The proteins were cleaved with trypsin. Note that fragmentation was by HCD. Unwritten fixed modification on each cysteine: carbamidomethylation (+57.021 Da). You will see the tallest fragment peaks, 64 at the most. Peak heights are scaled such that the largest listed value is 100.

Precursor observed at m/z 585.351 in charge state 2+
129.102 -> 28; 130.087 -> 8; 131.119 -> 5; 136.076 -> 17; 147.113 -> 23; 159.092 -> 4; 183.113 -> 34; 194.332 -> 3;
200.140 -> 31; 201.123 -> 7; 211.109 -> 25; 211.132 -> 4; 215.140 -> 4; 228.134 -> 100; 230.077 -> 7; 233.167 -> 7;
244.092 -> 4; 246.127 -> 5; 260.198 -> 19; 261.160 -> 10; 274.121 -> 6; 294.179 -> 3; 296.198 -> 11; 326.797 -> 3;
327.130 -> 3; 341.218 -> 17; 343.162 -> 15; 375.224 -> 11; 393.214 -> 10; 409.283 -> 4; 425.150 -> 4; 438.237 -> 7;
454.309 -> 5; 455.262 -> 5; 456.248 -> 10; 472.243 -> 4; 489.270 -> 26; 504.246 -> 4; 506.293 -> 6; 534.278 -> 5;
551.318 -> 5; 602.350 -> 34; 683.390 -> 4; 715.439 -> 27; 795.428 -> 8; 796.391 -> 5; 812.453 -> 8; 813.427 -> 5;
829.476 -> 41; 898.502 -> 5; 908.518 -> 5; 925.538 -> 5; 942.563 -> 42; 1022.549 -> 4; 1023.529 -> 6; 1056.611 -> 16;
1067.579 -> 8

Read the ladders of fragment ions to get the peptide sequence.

The precursor, m/z 585.351 with charge state 2+, has neutral mass 1168.687 Da.

y ladder as read from the C-terminus, with water plus a proton (19.018) as the base:
y1 147.113: +128.095 = K
y2 260.198: +113.085 = L/I
y3 375.224: +115.026 = D
y4 489.270: +114.046 = N
y5 602.350: +113.080 = L/I
y6 715.439: +113.089 = L/I
y7 829.476: +114.037 = N
y8 942.563: +113.087 = L/I
y9 1056.611: +114.048 = N
MH+ exceeds the last y ion by 113.08, corresponding to L/I

b ions in order from the N-terminus, measured from a proton (1.007):
b2 228.134: +227.127 = a gap, perhaps A + R, or L/I + N, or Q + V
b3 341.218: +113.084 = L/I
b4 455.262: +114.044 = N

Matched peptide: LNLNLLNDLK. Calculated mass: 1168.682 Da. Note that the steps do not separate L from I.

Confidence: 99%
Ions assigned: 228.134 (b2), 942.563 (y8), 829.476 (y7), 602.350 (y5), 200.140 (a2), 129.102 (y1-H2O), 715.439 (y6), 489.270 (y4), 211.109 (b2-NH3), 147.113 (y1), 260.198 (y2), 341.218 (b3), 1056.611 (y9), 343.162 (int(LND)), 375.224 (y3), 456.248 (int(LLND)), 812.453 (y7-NH3), 130.087 (y1-NH3), 438.237 (b4-NH3), 230.077 (int(ND)), 925.538 (y8-NH3), 455.262 (b4), 551.318 (b5-NH3), 472.243 (y4-NH3)